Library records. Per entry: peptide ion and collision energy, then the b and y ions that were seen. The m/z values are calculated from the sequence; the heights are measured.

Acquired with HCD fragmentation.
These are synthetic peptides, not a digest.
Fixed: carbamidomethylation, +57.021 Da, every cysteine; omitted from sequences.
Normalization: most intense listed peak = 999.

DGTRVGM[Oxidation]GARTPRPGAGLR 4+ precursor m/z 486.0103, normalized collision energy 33
173.056	103	b2
175.119	453	y1
285.672	499	y6^2
345.224	157	y3
367.169	55	b7^2
395.679	56	b8^2
403.571	323	y12^3
412.248	527	y8^2
416.262	135	y4
457.902	544	b13^3
462.772	492	y9^2
471.590	304	y14^3
473.283	319	y5
504.612	301	y15^3
509.248	66	b10^2
509.260	66	b15^3
551.946	194	b17^3
570.336	999	y6
586.294	187	b6
589.641	240	b18^3

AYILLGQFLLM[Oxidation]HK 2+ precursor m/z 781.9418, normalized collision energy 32
147.113	32	y1
235.108	852	b2
284.172	151	y2
348.192	999	b3
431.207	185	y3
461.276	306	b4
466.755	7	y7^2
495.266	42	y8^2
544.291	136	y4
551.807	60	y9^2
574.360	35	b5
608.350	77	y10^2
631.381	10	b6
657.375	88	y5
664.892	30	y11^2
746.423	9	y12^2
759.440	7	b7
804.444	119	y6
906.508	17	b8
932.502	48	y7
989.524	470	y8
1019.592	7	b9
1102.608	238	y9
1215.692	128	y10
1328.776	23	y11

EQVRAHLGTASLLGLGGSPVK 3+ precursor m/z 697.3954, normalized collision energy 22
147.113	123	y1
343.234	57	y3
361.191	51	b6^2
417.733	91	b7^2
430.266	42	y4
446.243	73	b8^2
487.287	77	y5
496.767	110	b9^2
532.286	229	b10^2
544.309	311	y6
575.802	259	b11^2
632.344	595	b12^2
657.393	122	y7
688.886	999	b13^2
714.414	695	y8
717.397	281	b14^2
721.374	97	b6
773.939	343	b15^2
802.449	181	b16^2
827.499	323	y9
830.960	110	b17^2
874.476	152	b18^2
1027.615	103	y11

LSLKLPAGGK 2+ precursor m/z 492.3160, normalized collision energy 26
147.113	80	y1
201.123	253	b2
204.134	65	y2
261.156	86	y3
314.207	26	b3
332.193	29	y4
335.716	86	y7^2
392.258	590	y8^2
429.246	607	y5
435.774	999	y9^2
442.302	127	b4
542.330	691	y6
555.386	213	b5
670.425	558	y7
723.476	41	b7
780.498	38	b8
783.509	378	y8
837.519	65	b9
870.541	210	y9

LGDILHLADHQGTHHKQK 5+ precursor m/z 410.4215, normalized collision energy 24
147.113	201	y1
171.113	187	b2
270.666	235	y4^2
275.171	97	y2
286.140	332	b3
362.529	89	b10^3
367.528	135	y9^3
399.224	113	b4
403.266	129	y3
405.216	182	b11^3
418.230	317	y7^2
429.550	116	y11^3
467.244	338	y12^3
482.260	309	y8^2
503.592	94	b14^3
512.931	999	y13^3
543.291	97	b10^2
549.278	188	b15^3
550.625	763	y14^3
550.789	206	y9^2
588.320	473	y15^3
626.662	108	y16^3
643.821	107	y11^2
700.363	185	y12^2
768.893	76	y13^2

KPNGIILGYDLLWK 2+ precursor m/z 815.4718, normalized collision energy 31
147.113	375	y1
226.155	228	b2
333.192	999	y2
397.219	54	b4
446.276	146	y3
510.303	227	b5
536.295	161	b10^2
559.360	234	y4
623.388	179	b6
736.472	169	b7
751.424	173	y13^2
894.472	252	y7
956.556	106	b9
1007.556	238	y8
1071.583	295	b10
1120.640	265	y9
1184.667	348	b11
1290.746	75	y11
1297.751	464	b12
1404.789	123	y12
1483.831	98	b13
1501.841	112	y13

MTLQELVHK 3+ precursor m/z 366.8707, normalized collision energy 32
142.589	11	y2^2
147.113	214	y1
192.124	14	y3^2
233.095	157	b2
248.666	31	y4^2
284.172	999	y2
313.187	4	y5^2
346.180	22	b3
377.216	39	y6^2
383.240	343	y3
433.758	52	y7^2
474.238	24	b4
484.282	24	y8^2
496.324	199	y4
603.281	17	b5
625.367	307	y5
753.425	235	y6
866.509	23	y7

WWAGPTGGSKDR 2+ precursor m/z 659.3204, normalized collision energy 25
175.119	82	y1
290.146	14	y2
373.166	348	b2
409.212	24	y8^2
437.723	79	y9^2
444.203	117	b3
473.241	262	y10^2
501.224	52	b4
505.273	9	y4
562.294	21	y5
566.281	231	y11^2
619.316	54	y6
699.325	16	b6
720.363	20	y7
756.346	11	b7
817.416	243	y8
874.438	461	y9
945.475	999	y10
1131.554	45	y11
1143.522	47	b11

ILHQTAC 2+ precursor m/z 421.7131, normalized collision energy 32
179.048	999	y1
227.175	10	b2
246.650	7	b4^2
250.086	88	y2
297.174	21	b5^2
351.133	7	y3
364.234	212	b3
479.192	10	y4
492.293	83	b4
593.341	91	b5
616.251	24	y5
664.378	49	b6
729.335	18	y6